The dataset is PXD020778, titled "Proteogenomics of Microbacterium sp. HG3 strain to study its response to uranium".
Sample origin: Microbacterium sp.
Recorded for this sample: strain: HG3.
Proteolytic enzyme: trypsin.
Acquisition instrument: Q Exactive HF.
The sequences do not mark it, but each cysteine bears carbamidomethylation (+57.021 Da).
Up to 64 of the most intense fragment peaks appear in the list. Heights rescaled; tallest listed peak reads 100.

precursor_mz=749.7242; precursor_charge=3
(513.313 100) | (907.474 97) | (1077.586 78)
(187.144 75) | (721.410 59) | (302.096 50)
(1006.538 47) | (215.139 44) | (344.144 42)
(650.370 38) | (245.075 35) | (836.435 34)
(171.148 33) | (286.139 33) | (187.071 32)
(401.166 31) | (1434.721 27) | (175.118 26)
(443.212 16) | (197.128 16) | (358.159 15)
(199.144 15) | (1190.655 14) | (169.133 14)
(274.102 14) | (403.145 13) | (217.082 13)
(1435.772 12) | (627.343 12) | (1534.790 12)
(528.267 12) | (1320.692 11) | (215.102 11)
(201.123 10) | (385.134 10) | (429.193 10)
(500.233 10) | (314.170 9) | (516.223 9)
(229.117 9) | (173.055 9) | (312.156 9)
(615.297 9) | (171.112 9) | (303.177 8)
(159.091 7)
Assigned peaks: 175.118: y1, 303.177: y3, 513.313: y5, 650.370: y6, 721.410: y7, 836.435: y8, 907.474: y9, 1006.538: y10, 1077.586: y11, 1190.655: y12, 1434.721: y14, 215.139: b2, 516.223: b5, 615.297: b6, 197.128: b2-H2O, 312.156: b3-H2O, 187.144: a2, 171.112: internal AV, 171.148: internal VV-CO, 173.055: internal DG, 187.071: internal GE, 199.144: internal VV, 201.123: internal EV-CO, 215.102: internal VD, 217.082: internal TD, 229.117: internal EV, 245.075: internal DE, 274.102: internal TDG, 286.139: internal GEV, 302.096: internal DGE, 314.170: internal VVD, 344.144: internal VDE, 358.159: internal DEI, 401.166: internal DGEV, 403.145: internal TDGE, 443.212: internal VVDE
Candidate sequences:
  LTDGEVVVDEIAVADAHPLGAR [99%]
PTMs: none; Monoisotopic mass: 2246.1543 Da; Error: -1.6 ppm; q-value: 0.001; Observed mass: 2246.151 Da; Residues whose order the peaks leave open: L1-T2, D3-E5, D9-E10, P18-L19, G20-A21